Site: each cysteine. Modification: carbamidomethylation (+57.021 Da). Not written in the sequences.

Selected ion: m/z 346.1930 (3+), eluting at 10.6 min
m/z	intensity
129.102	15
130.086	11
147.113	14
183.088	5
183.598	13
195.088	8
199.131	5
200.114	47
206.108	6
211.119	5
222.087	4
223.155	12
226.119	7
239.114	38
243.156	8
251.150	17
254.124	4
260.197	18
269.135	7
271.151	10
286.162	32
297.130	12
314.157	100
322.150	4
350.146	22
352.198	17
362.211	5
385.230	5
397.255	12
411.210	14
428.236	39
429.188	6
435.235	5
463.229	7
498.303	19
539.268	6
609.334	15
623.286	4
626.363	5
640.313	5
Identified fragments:
147.11  y1
260.20  y2
397.26  y3
199.13  y3^2+
498.30  y4
626.36  y5
362.21  y6^2+
200.11  b1
314.16  b2
411.21  b3
206.11  b3^2+
539.27  b4
640.31  b5
129.10  y1-H2O
130.09  y1-NH3
609.33  y5-NH3
297.13  b2-NH3
623.29  b5-NH3
286.16  a2
211.12  internal TH-CO
223.16  internal HL-CO
226.12  internal PQ
239.11  internal TH
251.15  internal HL
352.20  internal THL
Match: (carb)-RNPQTHLK
Estimated confidence: secure, 99%
Mods: carbamylation on the N-terminus
Chemical formula: C43H73N17O13
Matched intensity: 75%
Backbone bonds with an ion: 7 of 7
Protein: Catalase (CAT, P04040)
Organism: Homo sapiens

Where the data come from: The sample was taken from Homo sapiens. Digestion protease: trypsin. The spectra were recorded with HCD fragmentation.